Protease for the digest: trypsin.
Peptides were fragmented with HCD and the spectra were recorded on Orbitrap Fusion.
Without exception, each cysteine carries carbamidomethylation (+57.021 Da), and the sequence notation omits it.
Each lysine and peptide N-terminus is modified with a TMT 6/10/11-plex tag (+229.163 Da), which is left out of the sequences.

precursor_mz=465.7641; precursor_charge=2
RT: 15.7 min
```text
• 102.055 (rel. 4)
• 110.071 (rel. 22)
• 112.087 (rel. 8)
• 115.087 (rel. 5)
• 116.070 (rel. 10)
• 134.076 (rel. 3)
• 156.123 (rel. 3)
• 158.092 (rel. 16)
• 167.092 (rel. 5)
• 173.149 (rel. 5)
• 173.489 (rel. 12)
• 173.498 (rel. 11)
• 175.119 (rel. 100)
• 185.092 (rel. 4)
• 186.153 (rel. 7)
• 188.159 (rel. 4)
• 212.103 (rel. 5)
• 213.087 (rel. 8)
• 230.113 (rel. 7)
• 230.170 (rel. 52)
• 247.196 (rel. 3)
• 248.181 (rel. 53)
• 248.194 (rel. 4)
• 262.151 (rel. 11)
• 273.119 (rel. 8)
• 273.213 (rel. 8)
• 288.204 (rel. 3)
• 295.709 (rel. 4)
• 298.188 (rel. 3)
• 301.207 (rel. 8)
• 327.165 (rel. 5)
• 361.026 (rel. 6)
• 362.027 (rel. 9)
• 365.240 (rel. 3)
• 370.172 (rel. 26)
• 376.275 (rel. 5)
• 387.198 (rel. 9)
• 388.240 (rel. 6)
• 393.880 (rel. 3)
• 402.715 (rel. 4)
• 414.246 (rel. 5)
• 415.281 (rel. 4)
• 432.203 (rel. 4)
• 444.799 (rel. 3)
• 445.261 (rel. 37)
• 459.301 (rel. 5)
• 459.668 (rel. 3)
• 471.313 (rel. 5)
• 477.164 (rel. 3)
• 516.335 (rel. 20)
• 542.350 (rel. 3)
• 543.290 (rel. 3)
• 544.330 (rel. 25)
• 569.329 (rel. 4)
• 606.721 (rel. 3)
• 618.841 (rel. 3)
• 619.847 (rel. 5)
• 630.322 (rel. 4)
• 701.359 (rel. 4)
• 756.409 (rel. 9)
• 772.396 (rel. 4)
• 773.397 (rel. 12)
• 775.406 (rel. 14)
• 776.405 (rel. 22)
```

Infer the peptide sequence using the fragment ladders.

The precursor m/z of 465.7641 at charge 2+ translates to a neutral mass of 929.514 Da.

Reading the y ions from the C-terminus, with water plus a proton (19.018) as the start:
y1 175.119: +156.101 = R
y3 387.198: +212.079 = a gap that fits D + P (order open)
y? 543.290: +156.092 = a gap that fits R, or G + V (order open)
y? 630.322: +87.032 = S
Subtracting the last y ion from MH+: 300.20 = A with the terminal +229.16

b ladder, read from the N-terminal end, beginning with a proton (1.007):
b1 301.207: +300.200 = A with the terminal +229.16
b2 388.240: +87.033 = S
b3 445.261: +57.021 = G
b4 544.330: +99.069 = V
b6 756.409: +212.079 = a gap that fits D + P (order open)
Last b -> MH+ - H2O (whole peptide): 156.10 = R

Combined: ASGV(212.079 Da)R. These steps give only the mass of each gap.

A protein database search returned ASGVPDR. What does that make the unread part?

212.079 Da is PD, whose residues add up to 212.080.
Peptide mass: 929.513 Da (calculated).

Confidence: probable, 95%
Fragment ions: [(112.087, "Imm-R-NH3"), (158.092, "y(1)-NH3"), (175.119, "y(1)"), (230.170, "tag ion"), (273.119, "y(2)-NH3"), (273.213, "a(1)"), (301.207, "b(1)"), (370.172, "y(3)-NH3"), (387.198, "y(3)"), (388.240, "b(2)"), (445.261, "b(3)"), (516.335, "a(4)"), (543.290, "y(5)"), (544.330, "b(4)"), (630.322, "y(6)"), (756.409, "b(6)")]